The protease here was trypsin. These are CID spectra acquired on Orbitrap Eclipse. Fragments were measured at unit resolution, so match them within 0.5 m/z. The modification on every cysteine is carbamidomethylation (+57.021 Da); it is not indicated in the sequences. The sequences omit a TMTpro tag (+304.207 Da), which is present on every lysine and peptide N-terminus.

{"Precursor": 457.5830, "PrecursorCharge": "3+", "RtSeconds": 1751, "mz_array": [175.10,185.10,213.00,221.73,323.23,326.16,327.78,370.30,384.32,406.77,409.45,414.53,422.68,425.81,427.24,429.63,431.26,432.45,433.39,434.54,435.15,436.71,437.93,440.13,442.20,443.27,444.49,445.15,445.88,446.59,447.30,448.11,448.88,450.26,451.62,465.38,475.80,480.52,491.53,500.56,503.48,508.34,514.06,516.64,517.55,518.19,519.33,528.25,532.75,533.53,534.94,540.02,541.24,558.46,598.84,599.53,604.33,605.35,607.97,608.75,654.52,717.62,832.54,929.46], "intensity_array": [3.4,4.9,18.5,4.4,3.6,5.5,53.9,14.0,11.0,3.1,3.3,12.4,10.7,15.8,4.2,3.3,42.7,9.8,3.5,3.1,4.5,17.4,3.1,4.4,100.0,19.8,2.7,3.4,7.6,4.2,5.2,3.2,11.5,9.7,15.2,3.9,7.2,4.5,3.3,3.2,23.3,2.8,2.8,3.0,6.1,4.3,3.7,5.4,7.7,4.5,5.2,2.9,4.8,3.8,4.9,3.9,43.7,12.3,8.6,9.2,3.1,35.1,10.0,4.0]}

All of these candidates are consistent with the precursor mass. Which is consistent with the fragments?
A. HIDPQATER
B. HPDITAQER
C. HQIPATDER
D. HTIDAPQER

B = HPDITAQER.

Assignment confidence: near certain, 99%
Peak identities: b3^2+ (327.78) | b4^2+ (384.32) | a1 or y3-18 (414.53) | b5-18^2+ (425.81) | b1 (442.20) | b1 isotope (443.27) | y8^2+ (465.38) | y4 (503.48) | y5 (604.33) | y5 isotope (605.35) | b3 (654.52) | y6 (717.62) | y7 (832.54)